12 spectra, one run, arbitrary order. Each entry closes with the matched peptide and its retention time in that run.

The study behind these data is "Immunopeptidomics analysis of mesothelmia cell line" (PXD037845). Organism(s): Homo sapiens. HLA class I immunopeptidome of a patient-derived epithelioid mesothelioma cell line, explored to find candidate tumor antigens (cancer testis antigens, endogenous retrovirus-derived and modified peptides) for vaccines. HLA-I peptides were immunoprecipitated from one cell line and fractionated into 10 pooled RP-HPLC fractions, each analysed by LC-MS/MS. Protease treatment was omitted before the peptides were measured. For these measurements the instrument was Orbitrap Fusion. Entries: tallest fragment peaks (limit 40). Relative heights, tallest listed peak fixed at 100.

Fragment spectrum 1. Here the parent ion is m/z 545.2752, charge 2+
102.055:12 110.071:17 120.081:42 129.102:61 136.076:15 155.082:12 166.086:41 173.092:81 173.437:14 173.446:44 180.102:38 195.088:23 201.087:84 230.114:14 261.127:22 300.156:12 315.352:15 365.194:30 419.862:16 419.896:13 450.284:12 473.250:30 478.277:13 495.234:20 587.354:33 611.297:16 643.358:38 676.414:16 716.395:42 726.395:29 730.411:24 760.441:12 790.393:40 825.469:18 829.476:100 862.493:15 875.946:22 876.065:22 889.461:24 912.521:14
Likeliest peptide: AEVM[Oxidation]LGHGLF (prob. 0.99)
Explained peaks:
imm. E	102.055
imm. H	110.071
imm. F	120.081
y_1	166.086
a_2	173.092
b_2	201.087
b_3	300.156
internal-LGHG	365.194
y_4	473.250
y_6	643.358
y_7-CH4SO	726.395
y_7	790.393
y_8	889.461
tR = 63.5 min

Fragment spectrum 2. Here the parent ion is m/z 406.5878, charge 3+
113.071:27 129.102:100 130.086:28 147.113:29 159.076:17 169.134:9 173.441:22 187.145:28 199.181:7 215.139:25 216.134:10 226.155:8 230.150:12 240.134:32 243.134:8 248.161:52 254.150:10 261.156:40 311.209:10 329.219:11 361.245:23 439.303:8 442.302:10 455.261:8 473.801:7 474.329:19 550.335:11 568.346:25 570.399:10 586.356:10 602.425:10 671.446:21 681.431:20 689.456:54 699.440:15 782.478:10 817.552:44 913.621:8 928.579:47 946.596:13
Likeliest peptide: GTIEKSKLITK (prob. 0.99)
Explained peaks:
y_1-H2O	129.102
y_1-NH3	130.086
y_1	147.113
b_2	159.076
internal-TI-CO	187.145
internal-TI	215.139
internal-KS	216.134
y_2-H2O	230.150
internal-IE	243.134
y_2	248.161
b_3-H2O	254.150
internal-SKL-H2O	311.209
internal-SKL	329.219
y_3	361.245
internal-SKLI	442.302
y_8^2	473.801
y_4	474.329
y_5	602.425
y_6-H2O	671.446
y_6	689.456
y_7	817.552
y_8-H2O	928.579
y_8	946.596
tR = 36.9 min

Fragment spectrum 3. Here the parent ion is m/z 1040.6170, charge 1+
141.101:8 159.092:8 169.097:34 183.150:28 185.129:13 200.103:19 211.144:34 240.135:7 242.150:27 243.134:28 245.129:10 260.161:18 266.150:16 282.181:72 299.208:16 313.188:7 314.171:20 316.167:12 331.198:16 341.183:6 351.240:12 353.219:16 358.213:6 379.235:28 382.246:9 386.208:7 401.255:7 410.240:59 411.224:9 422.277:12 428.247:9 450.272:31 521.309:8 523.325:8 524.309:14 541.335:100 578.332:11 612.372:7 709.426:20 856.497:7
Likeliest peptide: ALFPAPLAQI (prob. 0.99)
Explained peaks:
b_2	185.129
y_2-H2O	242.150
y_2	260.161
internal-PAP	266.150
internal-APL	282.181
y_3-H2O	313.188
internal-FPA	316.167
y_3	331.198
internal-APLA	353.219
internal-LFP	358.213
internal-PAPL	379.235
internal-PLAQ	410.240
internal-PAPLA	450.272
y_5-NH3	524.309
y_5	541.335
internal-PAPLAQ	578.332
y_6	612.372
y_7	709.426
y_8	856.497
tR = 99.2 min

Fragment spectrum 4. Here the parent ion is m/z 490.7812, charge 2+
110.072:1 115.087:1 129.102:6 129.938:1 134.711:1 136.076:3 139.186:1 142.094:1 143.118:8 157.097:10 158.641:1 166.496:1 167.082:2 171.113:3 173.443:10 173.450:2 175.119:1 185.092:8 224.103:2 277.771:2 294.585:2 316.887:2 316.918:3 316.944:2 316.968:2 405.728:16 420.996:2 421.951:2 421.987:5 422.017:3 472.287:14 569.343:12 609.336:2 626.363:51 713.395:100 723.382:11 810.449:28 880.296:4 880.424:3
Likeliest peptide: AVPSGPPLSR (prob. 0.99)
Explained peaks:
a_2	143.118
internal-PS-CO	157.097
internal-PS-H2O	167.082
b_2	171.113
y_1	175.119
internal-PS	185.092
y_8^2	405.728
y_4	472.287
y_5	569.343
y_6-NH3	609.336
y_6	626.363
y_7	713.395
y_8	810.449
tR = 32.6 min

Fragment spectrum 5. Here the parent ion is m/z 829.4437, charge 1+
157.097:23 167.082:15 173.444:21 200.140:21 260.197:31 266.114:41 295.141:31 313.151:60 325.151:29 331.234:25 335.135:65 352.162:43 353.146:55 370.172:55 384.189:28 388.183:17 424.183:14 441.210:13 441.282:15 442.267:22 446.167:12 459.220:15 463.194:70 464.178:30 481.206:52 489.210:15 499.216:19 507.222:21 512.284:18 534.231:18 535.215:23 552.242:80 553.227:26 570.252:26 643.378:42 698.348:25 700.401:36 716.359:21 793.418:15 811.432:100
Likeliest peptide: EGPSQAKI (prob. 0.99)
Explained peaks:
internal-AK	200.140
y_2	260.197
internal-PSQ-H2O	295.141
internal-PSQ	313.151
y_3	331.234
b_4-H2O	353.146
internal-GPSQ	370.172
internal-PSQA	384.189
y_4-H2O	441.282
y_4-NH3	442.267
b_5-H2O	481.206
b_5	499.216
internal-PSQAK	512.284
b_6-H2O	552.242
b_6-NH3	553.227
b_6	570.252
y_6	643.378
b_7	698.348
y_7	700.401
prec-H2O	811.432
tR = 27.7 min

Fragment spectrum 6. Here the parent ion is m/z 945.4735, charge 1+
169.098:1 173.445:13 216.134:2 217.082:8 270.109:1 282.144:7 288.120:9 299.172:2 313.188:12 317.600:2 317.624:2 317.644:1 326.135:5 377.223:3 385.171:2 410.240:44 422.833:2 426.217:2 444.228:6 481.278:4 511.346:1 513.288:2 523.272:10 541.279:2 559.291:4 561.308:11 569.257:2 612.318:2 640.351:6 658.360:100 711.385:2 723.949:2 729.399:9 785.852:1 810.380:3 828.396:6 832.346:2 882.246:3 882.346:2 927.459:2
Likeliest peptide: SEAPPSKMV (prob. 0.99)
Explained peaks:
internal-AP	169.098
internal-SK	216.134
b_2	217.082
internal-PPS	282.144
b_3	288.120
internal-PSK	313.188
y_3	377.223
b_4	385.171
internal-PPSK	410.240
internal-PSKM	444.228
internal-PPSKM	541.279
y_5	561.308
b_6	569.257
y_6-H2O	640.351
y_6	658.360
y_7-H2O	711.385
y_7	729.399
b_8-H2O	810.380
b_8	828.396
prec-H2O	927.459
tR = 27.3 min

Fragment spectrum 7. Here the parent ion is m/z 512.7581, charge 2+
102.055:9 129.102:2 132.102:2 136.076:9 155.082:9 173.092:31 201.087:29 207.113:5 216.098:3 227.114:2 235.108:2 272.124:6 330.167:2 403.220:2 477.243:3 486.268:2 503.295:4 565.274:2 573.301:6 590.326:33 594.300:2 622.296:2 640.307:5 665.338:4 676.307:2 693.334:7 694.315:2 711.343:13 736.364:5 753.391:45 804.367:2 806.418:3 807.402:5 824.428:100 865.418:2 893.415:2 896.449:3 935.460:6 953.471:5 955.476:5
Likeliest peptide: AEAYSRSQL (prob. 0.99)
Explained peaks:
imm. E	102.055
y_1	132.102
imm. Y	136.076
a_2	173.092
b_2	201.087
internal-AY-CO	207.113
internal-SQ	216.098
internal-AY	235.108
b_3	272.124
y_3-NH3	330.167
y_8^2	477.243
y_4-NH3	486.268
y_4	503.295
y_5-NH3	573.301
y_5	590.326
y_6-NH3	736.364
y_6	753.391
y_7-H2O	806.418
y_7-NH3	807.402
y_7	824.428
a_8	865.418
b_8	893.415
y_8-H2O	935.460
y_8	953.471
tR = 27.4 min

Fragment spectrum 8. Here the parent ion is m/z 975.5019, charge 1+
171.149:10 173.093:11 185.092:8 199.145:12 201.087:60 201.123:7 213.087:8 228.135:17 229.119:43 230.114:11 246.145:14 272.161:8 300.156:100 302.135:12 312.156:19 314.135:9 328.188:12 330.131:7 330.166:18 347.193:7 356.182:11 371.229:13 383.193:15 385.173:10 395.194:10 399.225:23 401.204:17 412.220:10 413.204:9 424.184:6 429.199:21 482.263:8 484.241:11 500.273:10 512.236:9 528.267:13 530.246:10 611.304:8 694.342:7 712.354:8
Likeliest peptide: AEVVETTQV (prob. 0.99)
Explained peaks:
internal-VV-CO	171.149
a_2	173.093
internal-VV	199.145
b_2	201.087
internal-EV-CO	201.123
y_2-H2O	228.135
internal-EV	229.119
internal-TQ	230.114
y_2	246.145
a_3	272.161
b_3	300.156
internal-VET-H2O	312.156
internal-EVV	328.188
internal-VET	330.166
y_3	347.193
a_4	371.229
b_4	399.225
a_5	500.273
b_5	528.267
b_6-H2O	611.304
b_7-H2O	712.354
tR = 41.5 min

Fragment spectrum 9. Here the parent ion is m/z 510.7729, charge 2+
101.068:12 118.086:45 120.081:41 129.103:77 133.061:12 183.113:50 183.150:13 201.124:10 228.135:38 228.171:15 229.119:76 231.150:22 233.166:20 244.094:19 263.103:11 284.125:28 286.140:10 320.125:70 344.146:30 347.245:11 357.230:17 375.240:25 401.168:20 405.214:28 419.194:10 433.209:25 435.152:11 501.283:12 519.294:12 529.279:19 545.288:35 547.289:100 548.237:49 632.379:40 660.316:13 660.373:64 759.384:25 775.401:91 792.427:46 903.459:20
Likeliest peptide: KVFGDLDQV (prob. 0.99)
Explained peaks:
y_1	118.086
imm. F	120.081
y_2-H2O	228.135
b_2	228.171
y_2-NH3	229.119
internal-DQ	244.094
internal-GDL	286.140
internal-FGD	320.125
y_3-NH3	344.146
a_3	347.245
b_3-H2O	357.230
b_3	375.240
internal-GDLD	401.168
internal-VFGD	419.194
internal-FGDL	433.209
a_5	519.294
b_5-H2O	529.279
b_5	547.289
a_6	632.379
b_6	660.373
b_7	775.401
b_8	903.459
tR = 54.2 min

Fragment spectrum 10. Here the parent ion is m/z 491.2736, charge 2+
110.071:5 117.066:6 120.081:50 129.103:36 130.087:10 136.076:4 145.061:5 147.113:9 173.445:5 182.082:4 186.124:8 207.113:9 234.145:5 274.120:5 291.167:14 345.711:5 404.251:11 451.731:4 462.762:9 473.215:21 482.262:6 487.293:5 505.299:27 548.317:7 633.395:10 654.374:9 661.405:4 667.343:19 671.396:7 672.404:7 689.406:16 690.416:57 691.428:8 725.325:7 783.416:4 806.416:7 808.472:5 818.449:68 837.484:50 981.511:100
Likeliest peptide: GSFGKTLGSK (prob. 0.99)
Explained peaks:
a_2	117.066
imm. F	120.081
y_1-H2O	129.103
y_1-NH3	130.087
b_2	145.061
y_1	147.113
internal-GK	186.124
y_2	234.145
b_3-H2O	274.120
y_3	291.167
y_7^2	345.711
y_4	404.251
y_9^2	462.762
y_5-H2O	487.293
y_5	505.299
y_6	633.395
y_7-H2O	672.404
y_7	690.416
y_8	837.484
tR = 22.5 min

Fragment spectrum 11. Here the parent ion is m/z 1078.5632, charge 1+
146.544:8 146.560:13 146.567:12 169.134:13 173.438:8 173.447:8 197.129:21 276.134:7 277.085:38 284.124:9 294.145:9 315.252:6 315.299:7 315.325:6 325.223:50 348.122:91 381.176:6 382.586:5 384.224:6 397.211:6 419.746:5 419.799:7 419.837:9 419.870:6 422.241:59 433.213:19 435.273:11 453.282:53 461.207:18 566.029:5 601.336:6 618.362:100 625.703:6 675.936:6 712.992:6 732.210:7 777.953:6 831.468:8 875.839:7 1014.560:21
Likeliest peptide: M[Oxidation]EAIPVKQF (prob. 0.99)
Explained peaks:
internal-PV-CO	169.134
internal-PV	197.129
y_2-H2O	276.134
b_2	277.085
b_3-CH4SO	284.124
y_2	294.145
internal-PVK	325.223
b_3	348.122
b_4-CH4SO	397.211
y_3	422.241
a_4	433.213
internal-PVKQ	453.282
b_4	461.207
y_5-NH3	601.336
y_5	618.362
prec-CH4SO	1014.560
tR = 44.8 min

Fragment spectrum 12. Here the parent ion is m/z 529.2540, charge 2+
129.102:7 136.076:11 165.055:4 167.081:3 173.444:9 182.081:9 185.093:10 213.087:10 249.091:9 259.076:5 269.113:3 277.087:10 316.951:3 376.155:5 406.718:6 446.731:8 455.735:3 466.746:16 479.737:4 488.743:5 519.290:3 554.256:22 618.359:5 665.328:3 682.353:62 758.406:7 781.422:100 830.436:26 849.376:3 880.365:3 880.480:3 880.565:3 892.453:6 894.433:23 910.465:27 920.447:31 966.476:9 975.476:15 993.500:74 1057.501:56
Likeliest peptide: M[Oxidation]EVKRESY (prob. 0.99)
Explained peaks:
imm. Y	136.076
y_1	182.081
b_2-CH4SO	213.087
a_2	249.091
b_2-H2O	259.076
y_2	269.113
b_2	277.087
b_3	376.155
y_7-H2O^2	446.731
y_7^2	455.735
y_4	554.256
y_5-NH3	665.328
y_5	682.353
y_6	781.422
y_7-H2O	892.453
y_7	910.465
prec	1057.501
tR = 20.2 min